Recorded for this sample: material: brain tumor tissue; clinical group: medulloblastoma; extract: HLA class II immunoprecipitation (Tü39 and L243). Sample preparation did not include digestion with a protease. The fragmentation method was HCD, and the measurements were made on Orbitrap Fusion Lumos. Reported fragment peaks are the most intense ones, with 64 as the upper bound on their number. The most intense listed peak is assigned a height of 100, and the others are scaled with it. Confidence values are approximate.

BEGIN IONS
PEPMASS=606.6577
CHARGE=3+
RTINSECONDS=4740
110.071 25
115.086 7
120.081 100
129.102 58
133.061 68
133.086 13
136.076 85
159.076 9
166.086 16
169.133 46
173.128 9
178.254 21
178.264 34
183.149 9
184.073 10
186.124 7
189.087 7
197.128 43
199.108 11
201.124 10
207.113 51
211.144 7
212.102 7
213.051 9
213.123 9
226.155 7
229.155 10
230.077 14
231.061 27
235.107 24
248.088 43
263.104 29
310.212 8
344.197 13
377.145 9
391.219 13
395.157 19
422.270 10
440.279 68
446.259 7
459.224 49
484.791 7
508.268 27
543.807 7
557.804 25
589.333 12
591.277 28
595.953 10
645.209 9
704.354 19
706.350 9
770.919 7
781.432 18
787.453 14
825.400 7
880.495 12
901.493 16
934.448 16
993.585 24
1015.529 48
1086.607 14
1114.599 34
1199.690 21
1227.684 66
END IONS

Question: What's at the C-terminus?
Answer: Asparagine, i.e. N.

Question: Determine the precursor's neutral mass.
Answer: 1816.951 Da, found by subtracting 1.00728 from the m/z and multiplying the difference by 3.

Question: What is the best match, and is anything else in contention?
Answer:
  AYPRISVNNVLPVFDN - near certain, 99%

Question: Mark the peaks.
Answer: 120.08 (immonium F) | 133.06 (y(1)) | 136.08 (immonium Y) | 169.13 (int PV-CO) | 173.13 (int IS-CO) | 183.15 (int LP-CO) | 197.13 (int PV) | 201.12 (int IS) | 207.11 (a(2)) | 211.14 (int LP) | 230.08 (y(2)-H2O) | 231.06 (y(2)-NH3) | 235.11 (b(2)) | 248.09 (y(2)) | 263.10 (int FD) | 310.21 (int VLP) | 344.20 (int PVF) | 377.15 (y(3)-H2O) | 395.16 (y(3)) | 459.22 (int PVFD) | 508.27 (b(9)++) | 557.80 (b(10)++) | 591.28 (y(5)) | 704.35 (y(6)) | 787.45 (b(7)) | 901.49 (b(8)) | 1015.53 (b(9)) | 1086.61 (a(10)) | 1114.60 (b(10)) | 1199.69 (a(11)) | 1227.68 (b(11))

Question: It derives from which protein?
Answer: Cathepsin D (CTSD, P07339), residues 202 to 217.

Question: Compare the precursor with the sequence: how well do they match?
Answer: Calculated m/z: 606.6563; error: +2.2 ppm.